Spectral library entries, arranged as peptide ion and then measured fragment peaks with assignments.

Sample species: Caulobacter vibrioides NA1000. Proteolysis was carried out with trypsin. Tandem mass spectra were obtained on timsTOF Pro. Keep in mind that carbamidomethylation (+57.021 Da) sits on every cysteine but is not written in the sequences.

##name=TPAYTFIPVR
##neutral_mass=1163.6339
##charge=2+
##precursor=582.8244
mass/charge|Relative intensity|label
198.121|2.0|
207.112|1.9|
221.129|2.5|
253.136|2.0|
270.143|16.6|b3
289.082|1.8|
291.130|1.8|
332.159|12.3|int. PAY
336.152|3.9|
344.159|2.2|
354.214|16.6|y3-NH3
361.189|2.0|
366.726|2.2|y6++
371.241|38.9|y3
388.187|2.5|
405.214|10.9|a4
415.196|7.8|b4-H2O
417.213|1.7|
427.724|1.7|
433.208|18.2|b4
439.257|2.1|y7-H2O++
465.210|2.1|
475.211|1.8|
484.323|22.6|y4
500.251|2.7|
508.783|1.7|
516.240|6.8|b5-H2O
523.297|13.3|y9-H2O++
524.313|2.2|
533.775|2.2|
534.260|7.9|b5
546.288|1.8|
552.281|2.7|
562.263|6.0|
573.822|10.3|precursor-H2O++
580.278|4.8|int. PAYTF
596.310|2.2|
631.394|56.2|y5
663.308|3.0|b6-H2O
663.324|3.0|
681.325|3.4|b6
688.423|2.7|
714.425|3.4|y6-H2O
732.411|9.2|
732.440|100.0|y6
732.463|1.9|
748.410|2.3|
794.410|4.5|b7
804.672|1.8|
851.487|3.6|
877.478|3.1|
877.500|2.2|y7-H2O
895.480|5.1|
895.506|70.5|y7
947.509|2.1|
948.526|5.6|y8-H2O
948.542|2.1|
966.545|49.6|y8
967.516|2.0|
968.529|3.2|
976.520|3.8|
1063.597|53.6|y9
1146.635|24.0|
1164.646|43.4|precursor
Estimated confidence: confident, 99%

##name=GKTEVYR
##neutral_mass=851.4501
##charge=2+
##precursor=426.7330
mass/charge|Relative intensity|label
206.091|1.7|
231.095|3.7|int. TE
235.142|1.1|int. VY-CO
263.137|1.9|int. VY
287.174|2.2|b3
321.155|12.9|y2-NH3
330.164|4.4|int. TEV
338.182|5.6|y2
380.202|1.5|
389.710|2.2|y6-NH3++
395.703|1.2|
402.215|2.8|
420.223|3.9|y3-NH3
425.098|1.4|
437.250|18.8|y3
548.282|5.2|y4-H2O
549.265|1.3|y4-NH3
551.275|1.6|
566.292|36.5|y4
576.278|1.4|
576.301|4.5|
592.271|2.5|
597.260|1.5|
623.312|7.5|
625.315|3.1|
631.305|3.7|
649.327|11.6|y5-H2O
667.341|100.0|y5
667.359|1.7|
677.322|1.5|
678.337|2.2|
689.384|1.4|
696.329|1.4|
772.408|1.8|
787.403|1.2|
795.437|1.3|y6
818.434|1.6|
834.446|7.2|
852.453|4.0|precursor
Estimated confidence: confident, 99%